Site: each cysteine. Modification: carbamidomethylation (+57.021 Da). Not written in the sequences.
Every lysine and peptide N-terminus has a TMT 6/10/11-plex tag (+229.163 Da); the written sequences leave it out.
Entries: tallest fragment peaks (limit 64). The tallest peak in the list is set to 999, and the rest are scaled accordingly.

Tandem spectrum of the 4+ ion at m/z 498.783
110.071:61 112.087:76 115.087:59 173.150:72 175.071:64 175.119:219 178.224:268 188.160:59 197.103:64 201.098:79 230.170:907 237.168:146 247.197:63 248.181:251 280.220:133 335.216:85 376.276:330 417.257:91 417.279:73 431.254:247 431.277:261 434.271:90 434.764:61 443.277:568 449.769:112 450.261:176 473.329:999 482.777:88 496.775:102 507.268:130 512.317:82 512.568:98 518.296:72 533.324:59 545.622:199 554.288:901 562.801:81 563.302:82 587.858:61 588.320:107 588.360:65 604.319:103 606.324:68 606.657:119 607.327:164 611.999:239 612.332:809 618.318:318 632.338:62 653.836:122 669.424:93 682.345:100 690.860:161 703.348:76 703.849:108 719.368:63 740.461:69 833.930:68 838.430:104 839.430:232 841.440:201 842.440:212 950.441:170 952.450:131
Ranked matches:
1. KCNMDQAGRPK 99%
Calculated mass: 1991.1013 Da | Bond coverage: 9 of 10 | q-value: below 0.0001 | Protein: DNA replication licensing factor MCM5 (Mcm5, P49718) | Taxon: Mus musculus
Ion assignments:
110.071 61 n/a
112.087 76 immonium R-NH3
115.087 59 n/a
173.150 72 n/a
175.071 64 n/a
175.119 219 n/a
178.224 268 n/a
188.160 59 n/a
197.103 64 n/a
201.098 79 n/a
230.170 907 whole tag
237.168 146 y2++
247.197 63 n/a
248.181 251 n/a
280.220 133 n/a
335.216 85 y4-NH3++
376.276 330 y1
417.257 91 n/a
417.279 73 n/a
431.254 247 b3++
431.277 261 n/a
434.271 90 n/a
434.764 61 y6-NH3++
443.277 568 y6++
449.769 112 n/a
450.261 176 n/a
473.329 999 y2
482.777 88 n/a
496.775 102 b4++
507.268 130 b9+++
512.317 82 n/a
512.568 98 n/a
518.296 72 n/a
533.324 59 n/a
545.622 199 n/a
554.288 901 b5++
562.801 81 n/a
563.302 82 n/a
587.858 61 n/a
588.320 107 n/a
588.360 65 n/a
604.319 103 n/a
606.324 68 n/a
606.657 119 n/a
607.327 164 n/a
611.999 239 n/a
612.332 809 n/a
618.318 318 b6++
632.338 62 n/a
653.836 122 b7++
669.424 93 y4-NH3
682.345 100 b8++
690.860 161 n/a
703.348 76 y10++
703.849 108 y10++ M+1
719.368 63 n/a
740.461 69 y5-NH3
833.930 68 n/a
838.430 104 n/a
839.430 232 n/a
841.440 201 n/a
842.440 212 n/a
950.441 170 n/a
952.450 131 n/a

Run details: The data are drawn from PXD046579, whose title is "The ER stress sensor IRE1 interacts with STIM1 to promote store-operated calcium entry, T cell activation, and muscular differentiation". The analysed material came from Mus musculus. Phosphoproteomic comparison of IRE1 knockout mouse embryonic fibroblasts with knockout cells re-expressing HA-tagged IRE1, grown in 25 mM glucose medium. Biological replicates of both genotypes were TMT-labelled, pooled and analysed in a single multiplexed run after phosphopeptide enrichment. Conditions of this sample: strain: mouse embryonic fibroblasts; material: cells; medium: 25 mM glucose medium; extract: Fe-NTA phosphopeptide enrichment; mixed genotypes: IRE1 knockout and IRE1 knockout with IRE1-HA re-expression. Proteins were digested with trypsin. Note that the data were acquired on Orbitrap Fusion Lumos with HCD fragmentation.